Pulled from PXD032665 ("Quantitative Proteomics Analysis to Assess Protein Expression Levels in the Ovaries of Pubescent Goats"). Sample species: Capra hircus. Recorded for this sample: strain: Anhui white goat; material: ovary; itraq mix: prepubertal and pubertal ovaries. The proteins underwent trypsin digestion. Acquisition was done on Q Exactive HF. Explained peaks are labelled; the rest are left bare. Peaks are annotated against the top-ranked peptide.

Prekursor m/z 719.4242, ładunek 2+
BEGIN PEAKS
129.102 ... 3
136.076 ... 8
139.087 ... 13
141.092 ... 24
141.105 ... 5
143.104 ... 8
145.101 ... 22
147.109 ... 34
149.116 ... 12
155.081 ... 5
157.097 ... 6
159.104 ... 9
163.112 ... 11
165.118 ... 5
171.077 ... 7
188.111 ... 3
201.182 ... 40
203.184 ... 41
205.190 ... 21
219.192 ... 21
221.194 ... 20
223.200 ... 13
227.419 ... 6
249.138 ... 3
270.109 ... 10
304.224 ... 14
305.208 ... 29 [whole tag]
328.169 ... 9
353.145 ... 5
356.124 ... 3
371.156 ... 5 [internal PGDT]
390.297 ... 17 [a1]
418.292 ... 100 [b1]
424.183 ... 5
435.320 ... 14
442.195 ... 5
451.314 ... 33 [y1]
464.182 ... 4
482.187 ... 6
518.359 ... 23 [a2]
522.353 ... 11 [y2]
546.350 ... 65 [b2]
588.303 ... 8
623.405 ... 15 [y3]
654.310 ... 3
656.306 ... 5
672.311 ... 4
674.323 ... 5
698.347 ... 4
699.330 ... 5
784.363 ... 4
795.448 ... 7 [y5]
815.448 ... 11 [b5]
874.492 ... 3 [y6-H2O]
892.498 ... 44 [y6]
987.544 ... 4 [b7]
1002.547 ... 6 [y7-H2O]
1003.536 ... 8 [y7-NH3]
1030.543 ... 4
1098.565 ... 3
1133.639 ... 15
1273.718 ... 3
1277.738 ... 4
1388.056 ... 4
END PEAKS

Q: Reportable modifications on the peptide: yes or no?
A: Yep: an iTRAQ 8-plex tag on the N-terminus and an iTRAQ 8-plex tag on K8.

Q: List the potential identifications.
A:
1. [+304.2054]-LQPGDTAK[+304.2054] (very strong)

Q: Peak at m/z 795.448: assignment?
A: Ion y5 is the peak at m/z 795.448: the last 5 residues (GDTAK), charge 1+.

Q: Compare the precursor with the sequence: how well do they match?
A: By calculation the m/z is 719.4297, which means an error of -7.6 ppm.

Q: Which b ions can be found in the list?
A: b1, b2, b5 and b7.

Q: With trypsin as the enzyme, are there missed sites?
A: No missed sites.